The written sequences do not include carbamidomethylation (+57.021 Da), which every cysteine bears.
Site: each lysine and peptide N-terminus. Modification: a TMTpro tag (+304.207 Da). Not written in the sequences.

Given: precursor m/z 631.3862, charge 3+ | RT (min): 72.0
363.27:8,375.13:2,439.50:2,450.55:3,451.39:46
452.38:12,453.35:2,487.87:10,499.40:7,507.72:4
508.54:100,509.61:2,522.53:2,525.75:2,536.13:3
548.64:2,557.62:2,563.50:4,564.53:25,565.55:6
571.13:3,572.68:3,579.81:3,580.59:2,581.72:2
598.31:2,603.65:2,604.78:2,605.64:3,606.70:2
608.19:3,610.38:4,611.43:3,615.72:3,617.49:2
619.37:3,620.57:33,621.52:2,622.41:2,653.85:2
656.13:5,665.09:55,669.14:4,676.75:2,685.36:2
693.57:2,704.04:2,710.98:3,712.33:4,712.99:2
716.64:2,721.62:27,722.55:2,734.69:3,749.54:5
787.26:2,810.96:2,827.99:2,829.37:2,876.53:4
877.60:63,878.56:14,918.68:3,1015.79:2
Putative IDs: {"TTLEQPPSVALK": 0.99}
PTMs: only the fixed ones
Elemental formula: C73[13C]14H148N16[15N]4O25
Theoretical neutral mass: 1891.1276 Da
From protein: Nuclear factor of activated T-cells, cytoplasmic 1 (NFATC1, O95644)
Protein positions: 338-349
Stretches of unproven order: T1-E4, P7-S8, V9-A10
Marked peaks: 451.39 (y1) | 452.38 (y1 13C) | 487.87 (b6(2+)) | 508.54 (y7(2+)) | 564.53 (y2) | 565.55 (y2 13C) | 572.68 (y8(2+)) | 620.57 (b3 or b9-H2O(2+)) | 665.09 (b10(2+)) | 721.62 (b11(2+)) | 734.69 (y4) | 749.54 (b4) | 877.60 (b5) | 878.56 (b5 13C) | 918.68 (y6) | 1015.79 (y7)

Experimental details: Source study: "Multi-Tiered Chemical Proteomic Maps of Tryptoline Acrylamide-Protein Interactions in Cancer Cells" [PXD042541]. Sampled organism(s): Homo sapiens. Sample conditions: strain: Ramos; material: cells. Cleavage enzyme: trypsin. Note that fragmentation was by CID. Expect fragment mass errors of up to 0.5 m/z.